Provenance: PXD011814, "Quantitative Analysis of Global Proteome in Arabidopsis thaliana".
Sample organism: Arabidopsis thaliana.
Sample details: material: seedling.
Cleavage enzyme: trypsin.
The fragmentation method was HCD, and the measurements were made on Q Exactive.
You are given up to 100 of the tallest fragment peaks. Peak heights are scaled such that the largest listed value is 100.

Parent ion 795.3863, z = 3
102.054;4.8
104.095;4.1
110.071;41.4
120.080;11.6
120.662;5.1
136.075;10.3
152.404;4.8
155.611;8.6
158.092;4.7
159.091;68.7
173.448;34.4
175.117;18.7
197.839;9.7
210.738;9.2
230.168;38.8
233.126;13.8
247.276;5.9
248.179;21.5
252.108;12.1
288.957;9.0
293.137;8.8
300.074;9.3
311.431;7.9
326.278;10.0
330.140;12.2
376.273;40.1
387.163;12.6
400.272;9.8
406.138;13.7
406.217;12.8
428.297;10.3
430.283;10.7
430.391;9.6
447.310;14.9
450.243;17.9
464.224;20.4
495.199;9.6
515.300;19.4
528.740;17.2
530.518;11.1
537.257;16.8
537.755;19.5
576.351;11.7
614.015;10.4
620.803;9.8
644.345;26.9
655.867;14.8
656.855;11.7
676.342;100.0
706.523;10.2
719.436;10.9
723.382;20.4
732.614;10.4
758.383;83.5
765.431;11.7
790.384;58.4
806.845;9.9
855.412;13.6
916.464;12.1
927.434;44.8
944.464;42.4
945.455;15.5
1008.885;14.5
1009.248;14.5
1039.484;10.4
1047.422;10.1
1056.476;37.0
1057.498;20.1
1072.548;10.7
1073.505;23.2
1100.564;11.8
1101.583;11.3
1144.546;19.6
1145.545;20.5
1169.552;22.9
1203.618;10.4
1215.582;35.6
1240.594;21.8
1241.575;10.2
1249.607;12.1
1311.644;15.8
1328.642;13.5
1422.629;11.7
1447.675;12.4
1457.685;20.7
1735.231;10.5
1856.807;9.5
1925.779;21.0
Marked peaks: {"676.342": "y6+", "758.383": "b5+", "159.091": "W immonium", "790.384": "y7+", "927.434": "y8+", "944.464": "b6+", "110.071": "H immonium", "230.168": "tag ion", "1056.476": "y9+", "1215.582": "b9+", "644.345": "b4+", "1073.505": "b7+", "1169.552": "y10+", "1240.594": "y11+", "1457.685": "b11+", "1145.545": "b8+ iso1", "464.224": "y8++", "1144.546": "b8+", "515.300": "b3+", "175.117": "y1+", "450.243": "y4+", "528.740": "y9++", "1311.644": "y12+", "1328.642": "b10+", "387.163": "internal-WEA", "252.108": "internal-HN", "916.464": "a6+", "120.080": "F immonium", "620.803": "y11++", "400.272": "b2+", "102.054": "E immonium", "158.092": "y1-NH3+"}
Suggested sequence: (+229.16)-GIDENWEAALEHNPEGFAR
Estimated confidence: near certain
Modified residues: a TMT 6/10/11-plex tag on the N-terminus
Calculated monoisotopic mass: 2383.1396 Da
Error: -1.1 ppm
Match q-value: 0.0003
Stretches of unproven order: G1-I2, P14-E15, G16-A18